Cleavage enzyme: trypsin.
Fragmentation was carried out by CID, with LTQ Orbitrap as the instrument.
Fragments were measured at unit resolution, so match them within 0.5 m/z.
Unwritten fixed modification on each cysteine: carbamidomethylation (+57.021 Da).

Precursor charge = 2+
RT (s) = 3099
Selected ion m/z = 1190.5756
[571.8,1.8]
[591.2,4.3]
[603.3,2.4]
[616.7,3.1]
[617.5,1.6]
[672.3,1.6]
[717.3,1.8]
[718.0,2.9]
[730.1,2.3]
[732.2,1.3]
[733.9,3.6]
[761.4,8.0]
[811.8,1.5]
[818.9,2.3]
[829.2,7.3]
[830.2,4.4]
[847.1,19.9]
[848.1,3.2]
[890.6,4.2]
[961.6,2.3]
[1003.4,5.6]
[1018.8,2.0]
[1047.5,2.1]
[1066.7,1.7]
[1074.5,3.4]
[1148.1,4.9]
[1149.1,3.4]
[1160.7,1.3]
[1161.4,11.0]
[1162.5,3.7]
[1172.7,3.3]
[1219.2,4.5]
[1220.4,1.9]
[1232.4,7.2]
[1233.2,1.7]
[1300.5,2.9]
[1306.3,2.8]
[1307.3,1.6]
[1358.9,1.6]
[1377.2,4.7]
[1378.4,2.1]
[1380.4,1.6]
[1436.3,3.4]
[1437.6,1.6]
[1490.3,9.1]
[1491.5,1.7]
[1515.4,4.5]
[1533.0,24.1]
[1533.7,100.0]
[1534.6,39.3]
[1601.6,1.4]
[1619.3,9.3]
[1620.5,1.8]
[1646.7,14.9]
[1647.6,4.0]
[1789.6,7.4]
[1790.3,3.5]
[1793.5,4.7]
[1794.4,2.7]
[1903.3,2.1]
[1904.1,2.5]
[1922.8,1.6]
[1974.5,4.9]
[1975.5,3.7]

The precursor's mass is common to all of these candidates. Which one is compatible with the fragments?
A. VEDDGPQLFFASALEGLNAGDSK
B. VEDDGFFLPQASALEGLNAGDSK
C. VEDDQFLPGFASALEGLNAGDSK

VEDDQFLPGFASALEGLNAGDSK (C). For the b and y ions, the match counts are 19 for A, 19 for B and 25 for C.

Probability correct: 99%
Interpreted peaks:
591.2: y6
761.4: y8
1003.4: y10
1161.4: y12
1232.4: y13
616.7: y13²⁺
1436.3: y15
1533.7: y16
1646.7: y17
1018.8: y20²⁺
733.9: b6
847.1: b7
1148.1: b10
1219.2: b11
1306.3: b12
1490.3: b14
1619.3: b15
1789.6: b17
1515.4: y16-H2O
829.2: b7-H2O
848.1: b7 13C
1149.1: b10 13C
1162.5: y12 13C
1233.2: y13 13C
1307.3: b12 13C
1534.6: y16 13C
1620.5: b15 13C
1647.6: y17 13C